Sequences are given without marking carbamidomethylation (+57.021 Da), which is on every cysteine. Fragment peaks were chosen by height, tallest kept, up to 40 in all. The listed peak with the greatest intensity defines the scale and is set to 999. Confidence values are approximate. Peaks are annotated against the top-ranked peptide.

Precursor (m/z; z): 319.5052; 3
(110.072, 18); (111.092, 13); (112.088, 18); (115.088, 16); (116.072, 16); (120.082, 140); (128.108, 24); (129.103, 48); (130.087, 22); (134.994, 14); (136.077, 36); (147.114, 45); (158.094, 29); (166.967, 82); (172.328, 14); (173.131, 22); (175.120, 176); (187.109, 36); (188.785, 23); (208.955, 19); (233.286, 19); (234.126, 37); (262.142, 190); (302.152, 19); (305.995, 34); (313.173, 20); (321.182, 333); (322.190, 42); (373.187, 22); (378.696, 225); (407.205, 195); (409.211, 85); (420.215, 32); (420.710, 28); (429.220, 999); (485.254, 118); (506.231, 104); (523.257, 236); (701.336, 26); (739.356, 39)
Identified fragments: 112.09 = imm. R-NH3, 120.08 = imm. F, 136.08 = imm. Y, 158.09 = y1-NH3, 173.13 = a2, 175.12 = y1, 321.18 = y4++, 322.19 = y2, 373.19 = internal TDR, 378.70 = y5++, 420.22 = y6-H2O++, 420.71 = y6-NH3++, 429.22 = y6++, 485.25 = y3, 739.36 = y5-NH3
Possible peptides:
#1 VTDRYFR (secure)
Mods: none
Monoisotopic mass: 955.4876 Da
Intensity explained: 63%
Bond coverage: 6 of 6
Protein match: Large ribosomal subunit protein bL20m (MRPL20, Q9BYC9)
Position in protein: 14-20
Residues whose order the peaks leave open: none

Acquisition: Species sampled: Homo sapiens. The protein sample was treated with trypsin for digestion. Acquired with HCD fragmentation.